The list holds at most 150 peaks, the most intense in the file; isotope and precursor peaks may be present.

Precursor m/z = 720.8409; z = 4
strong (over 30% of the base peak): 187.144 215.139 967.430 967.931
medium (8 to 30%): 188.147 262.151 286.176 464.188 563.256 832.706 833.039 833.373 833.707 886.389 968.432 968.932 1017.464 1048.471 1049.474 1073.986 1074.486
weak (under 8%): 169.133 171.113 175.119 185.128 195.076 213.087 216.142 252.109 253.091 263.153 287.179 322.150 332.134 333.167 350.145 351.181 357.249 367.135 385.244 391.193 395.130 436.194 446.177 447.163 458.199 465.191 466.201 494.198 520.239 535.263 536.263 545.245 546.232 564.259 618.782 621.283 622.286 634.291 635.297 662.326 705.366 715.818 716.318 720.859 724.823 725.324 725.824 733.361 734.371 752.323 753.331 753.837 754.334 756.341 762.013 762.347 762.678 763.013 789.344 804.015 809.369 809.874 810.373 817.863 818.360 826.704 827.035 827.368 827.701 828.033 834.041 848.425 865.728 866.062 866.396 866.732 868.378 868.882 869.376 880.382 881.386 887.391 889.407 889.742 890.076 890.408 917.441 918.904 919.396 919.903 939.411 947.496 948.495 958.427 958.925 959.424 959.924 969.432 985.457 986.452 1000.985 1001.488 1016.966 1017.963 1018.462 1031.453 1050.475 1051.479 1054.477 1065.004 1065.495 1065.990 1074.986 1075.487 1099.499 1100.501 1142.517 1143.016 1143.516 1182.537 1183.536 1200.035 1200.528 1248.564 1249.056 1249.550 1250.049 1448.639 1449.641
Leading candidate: TIAVPDHNVPTTEGREDPAQMTEESR
Probability correct: 99%
Modifications: none
Calculated mass: 2879.3356 Da
Precursor mass error: -0.4 ppm
Annotation: y1 (175.119), y2 (262.151), y3 (391.193), y4 (520.239), y5 (621.283), y6 (752.323), y7 (880.382), y9 (1048.471), y12 (1448.639), y12^2 (724.823), y13^2 (753.331), y14^2 (817.863), y15^2 (868.378), y16^2 (918.904), y17^2 (967.430), y18^2 (1016.966), y19^2 (1073.986), y20^2 (1142.517), y20^3 (762.013), y21^2 (1200.035), y22^2 (1248.564), y22^3 (832.706), y23^3 (865.728), y24^3 (889.407), b2 (215.139), b3 (286.176), b4 (385.244), b8 (848.425), b9 (947.496), b19^2 (1000.985), y4-NH3^2 (252.109), y9-NH3 (1031.453), y12-H2O^2 (715.818), y17-H2O^2 (958.427), y17-NH3^2 (958.925), a2 (187.144), a4 (357.249), internal-AV (171.113), internal-IA (185.128), internal-PD (213.087), internal-DH (253.091), internal-PDH (350.145), internal-DHN (367.135), internal-GRED (458.199), internal-PDHN (464.188), internal-DHNV (466.201), internal-PDHNV (563.256), a2 isotope (188.147), b2 isotope (216.142), y2 isotope (263.153), b3 isotope (287.179), internal-PDHN isotope (465.191), internal-PDHNV isotope (564.259), y5 isotope (622.286), y12-H2O^2 isotope (716.318), y12^2 isotope (725.324), y12^2 2nd isotope (725.824), y13^2 isotope (753.837), y13^2 2nd isotope (754.334), y20^3 isotope (762.347), y20^3 2nd isotope (762.678), y20^3 3rd isotope (763.013), y14^2 isotope (818.360), y22^3 isotope (833.039), y22^3 2nd isotope (833.373), y22^3 3rd isotope (833.707), y23^3 isotope (866.062), y23^3 2nd isotope (866.396), y23^3 3rd isotope (866.732), y15^2 isotope (868.882), y15^2 2nd isotope (869.376), y7 isotope (881.386), y24^3 isotope (889.742), y24^3 2nd isotope (890.076), y24^3 3rd isotope (890.408), b9 isotope (948.495), y17-NH3^2 isotope (959.424), y17-NH3^2 2nd isotope (959.924), y17^2 isotope (967.931), y17^2 2nd isotope (968.432), y17^2 3rd isotope (968.932), b19^2 isotope (1001.488), y18^2 isotope (1017.464), y18^2 2nd isotope (1017.963), y18^2 3rd isotope (1018.462), y9 isotope (1049.474), y9 2nd isotope (1050.475), y9 3rd isotope (1051.479), y19^2 isotope (1074.486), y19^2 2nd isotope (1074.986), y19^2 3rd isotope (1075.487), y20^2 isotope (1143.016), y20^2 2nd isotope (1143.516), y21^2 isotope (1200.528), y22^2 isotope (1249.056), y22^2 2nd isotope (1249.550), y22^2 3rd isotope (1250.049), y12 isotope (1449.641)

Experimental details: Species listed for the study: Alteromonas macleodii and Ruegeria pomeroyi DSS-3. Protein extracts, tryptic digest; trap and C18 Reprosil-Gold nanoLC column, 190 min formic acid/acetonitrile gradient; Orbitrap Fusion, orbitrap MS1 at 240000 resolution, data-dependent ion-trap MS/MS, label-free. Conditions of this sample: strain: DSS-3; material: cells; medium: acetate. The proteins were cleaved with trypsin. MS/MS acquired on Orbitrap Fusion.